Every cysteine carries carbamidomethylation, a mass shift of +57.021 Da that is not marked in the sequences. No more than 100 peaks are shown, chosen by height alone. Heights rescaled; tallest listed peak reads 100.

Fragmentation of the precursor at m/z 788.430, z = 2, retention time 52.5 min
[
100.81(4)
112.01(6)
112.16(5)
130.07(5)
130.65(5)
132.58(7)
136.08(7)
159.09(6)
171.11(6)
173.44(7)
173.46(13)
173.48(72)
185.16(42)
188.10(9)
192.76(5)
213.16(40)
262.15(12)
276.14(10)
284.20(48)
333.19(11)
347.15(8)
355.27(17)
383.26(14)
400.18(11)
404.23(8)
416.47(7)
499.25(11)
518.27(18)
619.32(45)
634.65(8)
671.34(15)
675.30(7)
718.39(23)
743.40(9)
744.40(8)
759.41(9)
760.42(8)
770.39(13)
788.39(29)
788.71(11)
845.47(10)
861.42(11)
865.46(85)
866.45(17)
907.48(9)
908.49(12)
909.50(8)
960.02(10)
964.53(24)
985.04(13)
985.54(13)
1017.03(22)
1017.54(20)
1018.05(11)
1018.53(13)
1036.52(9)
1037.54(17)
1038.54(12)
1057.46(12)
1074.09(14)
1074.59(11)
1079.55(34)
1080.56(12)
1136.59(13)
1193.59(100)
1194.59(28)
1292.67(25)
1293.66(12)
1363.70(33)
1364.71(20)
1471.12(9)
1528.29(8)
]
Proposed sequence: IVAVNDVFVTNAWK (99%)
Modified residues: none
Elemental formula: C74H114N18O20
Theoretical neutral mass: 1574.8457 Da
Bond coverage: 11 of 13
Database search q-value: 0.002
Source protein: Thioredoxin peroxidase (pmp20, B6K3I1)
Precursor neutral mass: 1574.845 Da
Termini: one end was not made by the enzyme
Labelled peaks: 1193.59 [y_10], 865.46 [y_7], 284.20 [b_3], 619.32 [y_5], 185.16 [a_2], 213.16 [b_2], 1079.55 [y_9], 1363.70 [y_12], 1194.59 [y_10 13C], 1292.67 [y_11], 964.53 [y_8], 718.39 [y_6], 1364.71 [y_12 13C], 518.27 [y_4], 866.45 [y_7 13C], 355.27 [a_4], 383.26 [b_4], 1080.56 [y_9 13C], 333.19 [y_2], 400.18 [int(AVND)], 404.23 [y_3], 171.11 [int(VA)], 159.09 [immonium W]

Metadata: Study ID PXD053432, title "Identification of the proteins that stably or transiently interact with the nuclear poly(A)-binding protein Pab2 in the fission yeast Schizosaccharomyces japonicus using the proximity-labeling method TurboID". The sample was taken from Schizosaccharomyces japonicus. The study asks which proteins stably or transiently associate with the nuclear poly(A)-binding protein Pab2 in fission yeast Schizosaccharomyces japonicus, as part of work on Pab2's role in centromeric heterochromatin. Biotinylated proteins from a strain expressing Pab2-TurboID were compared with those from the untagged parental strain. Conditions of this sample: material: vegetative cells; genotype: Pab2-TurboID fusion; treatment: bait: Pab2-TurboID proximity labeling; extract: streptavidin enrichment of biotinylated proteins. The peptides come from proteins digested with trypsin. Precursors were fragmented using HCD; instrument: Orbitrap Fusion.